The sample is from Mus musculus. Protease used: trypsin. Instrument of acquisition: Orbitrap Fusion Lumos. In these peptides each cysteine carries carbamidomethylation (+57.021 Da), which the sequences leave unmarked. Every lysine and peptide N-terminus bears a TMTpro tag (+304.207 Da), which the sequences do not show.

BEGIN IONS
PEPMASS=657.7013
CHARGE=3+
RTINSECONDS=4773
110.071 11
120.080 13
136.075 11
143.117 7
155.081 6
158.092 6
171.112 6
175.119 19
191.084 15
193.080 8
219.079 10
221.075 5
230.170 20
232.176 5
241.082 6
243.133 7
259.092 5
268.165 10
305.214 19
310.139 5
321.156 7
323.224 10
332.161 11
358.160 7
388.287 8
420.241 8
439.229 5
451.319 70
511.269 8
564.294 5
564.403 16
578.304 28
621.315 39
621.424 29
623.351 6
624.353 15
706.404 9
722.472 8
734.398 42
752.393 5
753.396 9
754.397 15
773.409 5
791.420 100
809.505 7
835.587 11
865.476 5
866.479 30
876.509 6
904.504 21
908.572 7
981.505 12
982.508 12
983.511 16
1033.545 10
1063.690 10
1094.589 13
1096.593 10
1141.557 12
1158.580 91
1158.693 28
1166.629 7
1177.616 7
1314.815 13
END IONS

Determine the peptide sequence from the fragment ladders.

For the precursor at m/z 657.7013 in charge state 3+, the neutral mass is 1970.082 Da.

y ions, from the C-terminus, starting at water plus a proton (19.018):
y1 451.319: +432.301 = K(+304.21)
y2 564.403: +113.084 = L/I
y3 621.424: +57.021 = G
y4 722.472: +101.048 = T
y5 809.505: +87.033 = S
Remaining mass between the last y ion and MH+: 1161.58 = an unassigned stretch

We read the b series from the N-terminus, starting from a proton (1.007):
b1 420.241: +419.234 = D with the terminal +304.21
b3 564.294: +144.053 = possibly G + S (order not shown)
b4 621.315: +57.021 = G
b5 734.398: +113.083 = L/I
b6 791.420: +57.022 = G
b7 904.504: +113.084 = L/I
b8 1033.545: +129.041 = E

Given the precursor mass, the b ion at 1033.545 and the y ion at 809.505 break bonds that are 129.05 apart: E

These steps get as far as D[144.053 Da]GLGLEESTGLK, leaving the gaps open. L = Leu or Ile.

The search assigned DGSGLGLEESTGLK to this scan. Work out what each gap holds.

GS accounts for the 144.053 gap (calc. 144.053).
The peptide's calculated mass is 1970.082 Da.

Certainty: very high, 99%
Peak labels: 451.319: y1; 564.403: y2; 621.424: y3; 722.472: y4; 809.505: y5; 420.241: b1; 564.294: b3; 621.315: b4; 734.398: b5; 791.420: b6; 904.504: b7; 1033.545: b8; 773.409: b6-H2O; 706.404: a5; 876.509: a7; 305.214: whole tag